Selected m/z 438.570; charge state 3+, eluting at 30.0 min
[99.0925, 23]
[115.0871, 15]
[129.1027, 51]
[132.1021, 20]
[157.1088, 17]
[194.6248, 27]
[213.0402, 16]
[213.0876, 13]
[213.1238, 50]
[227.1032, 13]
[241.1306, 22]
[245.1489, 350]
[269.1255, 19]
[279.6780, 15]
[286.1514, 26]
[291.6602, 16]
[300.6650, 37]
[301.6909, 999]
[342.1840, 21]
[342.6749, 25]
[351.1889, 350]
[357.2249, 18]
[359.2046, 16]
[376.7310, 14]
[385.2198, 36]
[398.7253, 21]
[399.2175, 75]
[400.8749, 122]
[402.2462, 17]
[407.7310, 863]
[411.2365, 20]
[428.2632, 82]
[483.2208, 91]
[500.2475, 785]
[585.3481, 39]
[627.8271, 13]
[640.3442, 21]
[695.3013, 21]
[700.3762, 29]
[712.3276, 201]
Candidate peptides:
1. REVDPDGRRTL (prob. 99%)
Mods: none; Molecular formula: C53H92N20O19; Share of listed intensity explained: 71%; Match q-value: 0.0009; Protein's organism: Homo sapiens; Precursor neutral mass: 1312.688 Da; Residues whose order the peaks leave open: R1-E2, G7-T10
Fragment assignments:
  301.6909 y5^2
  407.7310 y7^2
  500.2475 b4
  712.3276 b6
  483.2208 b4-17
  399.2175 y7-17^2
  585.3481 y5-17
  385.2198 b3
  700.3762 y6-17
  286.1514 b2
  398.7253 y7-18^2
  695.3013 b6-17
  132.1021 y1
  269.1255 b2-17
  357.2249 a3
  359.2046 y6^2
  213.0876 internal-DP

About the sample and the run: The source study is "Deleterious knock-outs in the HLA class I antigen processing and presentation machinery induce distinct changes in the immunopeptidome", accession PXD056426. The sample was sourced from Homo sapiens. Recorded for this sample: strain: HAP1; material: cultured cells; extract: HLA class I immunopeptides (W6/32 immunoprecipitation). No enzymatic digestion preceded the measurement of these peptides. The instrument in this experiment was Q Exactive HF; ions were fragmented by HCD.